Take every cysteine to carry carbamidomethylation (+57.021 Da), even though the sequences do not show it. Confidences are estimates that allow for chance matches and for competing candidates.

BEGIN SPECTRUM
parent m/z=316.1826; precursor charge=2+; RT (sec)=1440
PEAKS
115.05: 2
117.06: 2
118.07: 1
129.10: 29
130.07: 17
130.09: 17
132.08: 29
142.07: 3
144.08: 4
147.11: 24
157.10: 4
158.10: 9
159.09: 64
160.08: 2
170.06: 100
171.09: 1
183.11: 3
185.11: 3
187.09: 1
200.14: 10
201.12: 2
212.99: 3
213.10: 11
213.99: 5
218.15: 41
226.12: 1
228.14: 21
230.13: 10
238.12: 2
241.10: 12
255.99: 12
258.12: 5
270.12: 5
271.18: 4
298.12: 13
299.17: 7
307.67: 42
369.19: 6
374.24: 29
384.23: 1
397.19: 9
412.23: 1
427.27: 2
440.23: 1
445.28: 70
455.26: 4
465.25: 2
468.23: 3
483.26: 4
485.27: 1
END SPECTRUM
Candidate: WAGVAK
Conf.: high, 95%
Molecular formula: C30H46N8O7
Theoretical neutral mass: 630.3489 Da
Error: +2.7 ppm
Matched intensity: 57%
Bond coverage: 4 of 5
Neutral mass: 630.351 Da
Residues the ladder does not order: G3-V4
Annotation:
  129.10 y1-H2O
  130.09 y1-NH3
  147.11 y1
  157.10 internal GV
  159.09 Imm-W
  200.14 y2-H2O
  201.12 y2-NH3
  218.15 y2
  228.14 internal AGV
  230.13 a2
  258.12 b2
  299.17 internal AGVA
  307.67 prec-NH3 2+
  374.24 y4
  445.28 y5

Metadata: Taxon: Homo sapiens. The protease used was trypsin. Peptide fragmentation: HCD.